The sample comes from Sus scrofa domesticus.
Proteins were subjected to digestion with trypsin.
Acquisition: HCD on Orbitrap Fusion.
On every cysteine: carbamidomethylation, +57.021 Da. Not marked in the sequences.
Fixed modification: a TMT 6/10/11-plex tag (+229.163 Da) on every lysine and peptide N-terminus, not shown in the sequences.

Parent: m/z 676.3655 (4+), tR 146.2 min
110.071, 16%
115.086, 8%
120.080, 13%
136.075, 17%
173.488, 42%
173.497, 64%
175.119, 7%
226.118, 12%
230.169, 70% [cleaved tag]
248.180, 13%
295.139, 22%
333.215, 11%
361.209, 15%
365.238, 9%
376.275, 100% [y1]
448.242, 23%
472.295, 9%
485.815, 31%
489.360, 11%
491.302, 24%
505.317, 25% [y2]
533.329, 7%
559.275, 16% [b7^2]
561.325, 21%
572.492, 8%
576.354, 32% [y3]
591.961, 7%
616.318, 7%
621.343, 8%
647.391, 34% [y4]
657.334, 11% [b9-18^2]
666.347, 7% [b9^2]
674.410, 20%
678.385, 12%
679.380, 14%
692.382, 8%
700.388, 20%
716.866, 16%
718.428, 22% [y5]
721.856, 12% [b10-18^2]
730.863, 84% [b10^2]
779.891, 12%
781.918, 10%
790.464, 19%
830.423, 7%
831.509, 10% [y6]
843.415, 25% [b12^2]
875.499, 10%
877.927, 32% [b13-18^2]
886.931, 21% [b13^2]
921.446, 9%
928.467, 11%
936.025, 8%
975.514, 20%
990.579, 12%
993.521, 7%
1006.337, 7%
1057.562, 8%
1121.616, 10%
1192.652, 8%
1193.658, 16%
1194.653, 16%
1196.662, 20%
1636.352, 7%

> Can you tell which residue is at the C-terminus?
Lysine [K].

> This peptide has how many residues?
Residues: 20.

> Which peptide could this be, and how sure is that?
VWSRDEDITEPQSVLAAAEK
Reliability: secure, 99%
Other contenders: none

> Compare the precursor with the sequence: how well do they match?
Calculated m/z 676.3655 implies an error of 0.0 ppm.

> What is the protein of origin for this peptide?
Glutathione S-transferase kappa 1 (A0A481CXR9), residues 167 to 186 (not unique: other genes encoding it, 1).

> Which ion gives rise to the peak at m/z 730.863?
That peak, m/z 730.863, is b10^2: the first 10 residues (VWSRDEDITE), charge 2+.